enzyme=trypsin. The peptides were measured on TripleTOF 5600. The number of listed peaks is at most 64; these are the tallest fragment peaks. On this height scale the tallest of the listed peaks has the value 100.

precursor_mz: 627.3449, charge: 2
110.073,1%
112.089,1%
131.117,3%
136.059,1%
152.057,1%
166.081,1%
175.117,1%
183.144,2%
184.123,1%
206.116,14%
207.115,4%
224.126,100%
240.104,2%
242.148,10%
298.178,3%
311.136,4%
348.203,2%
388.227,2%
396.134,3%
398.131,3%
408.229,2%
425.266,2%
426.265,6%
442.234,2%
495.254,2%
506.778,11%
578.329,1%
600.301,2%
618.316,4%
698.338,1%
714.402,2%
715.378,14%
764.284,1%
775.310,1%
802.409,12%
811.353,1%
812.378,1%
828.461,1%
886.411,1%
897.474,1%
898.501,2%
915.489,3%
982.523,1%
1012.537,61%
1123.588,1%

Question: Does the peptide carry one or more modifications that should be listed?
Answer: Modifications to report: none.

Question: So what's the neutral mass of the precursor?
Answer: Applying (m/z − 1.00728) × 2 yields 1252.675 Da.

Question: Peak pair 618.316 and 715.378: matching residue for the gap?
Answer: The match is proline (P): gap 97.062, residue mass 97.053.

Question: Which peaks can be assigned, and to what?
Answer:
| m/z | ion |
|---|---|
| 175.117 | y1 |
| 242.148 | b2 |
| 388.227 | y4 |
| 506.778 | y10++ |
| 600.301 | y6-H2O |
| 618.316 | y6 |
| 698.338 | y7-NH3 |
| 715.378 | y7 |
| 802.409 | y8 |
| 897.474 | y9-H2O |
| 915.489 | y9 |
| 1012.537 | y10 |
| 1123.588 | y11-NH3 |

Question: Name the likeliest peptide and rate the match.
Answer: IQPLSPTEAAAR (confident)